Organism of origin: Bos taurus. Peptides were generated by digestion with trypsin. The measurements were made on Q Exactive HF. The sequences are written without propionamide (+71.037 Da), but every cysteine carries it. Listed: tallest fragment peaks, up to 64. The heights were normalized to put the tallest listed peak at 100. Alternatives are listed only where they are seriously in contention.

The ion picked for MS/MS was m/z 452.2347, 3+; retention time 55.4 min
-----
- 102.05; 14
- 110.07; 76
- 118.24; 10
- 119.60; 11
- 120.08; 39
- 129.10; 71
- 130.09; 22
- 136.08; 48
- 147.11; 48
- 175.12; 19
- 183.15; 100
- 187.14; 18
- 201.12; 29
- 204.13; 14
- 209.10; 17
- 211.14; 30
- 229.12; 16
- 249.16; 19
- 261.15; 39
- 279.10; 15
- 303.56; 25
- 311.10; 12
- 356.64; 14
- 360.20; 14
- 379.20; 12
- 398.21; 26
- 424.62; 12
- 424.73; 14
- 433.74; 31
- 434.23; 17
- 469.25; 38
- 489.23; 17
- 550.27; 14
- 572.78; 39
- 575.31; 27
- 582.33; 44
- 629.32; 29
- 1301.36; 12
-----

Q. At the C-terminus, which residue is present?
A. Lysine, symbol K.

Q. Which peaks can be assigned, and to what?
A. {"y1": 147.11, "y2": 204.13, "y3": 261.15, "y4": 398.21, "y5": 469.25, "y6": 582.33, "y7++": 360.20, "y8++": 433.74, "y10++": 572.78, "y11++": 629.32, "b2": 211.14, "b4": 489.23, "y1-H2O": 129.10, "y1-NH3": 130.09, "a2": 183.15, "int. AH": 209.10, "int. YD": 279.10, "immonium H": 110.07, "immonium F": 120.08, "immonium Y": 136.08}

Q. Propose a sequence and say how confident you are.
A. PLYDFHLAHGGK
Match confidence: almost certain
Could also be: none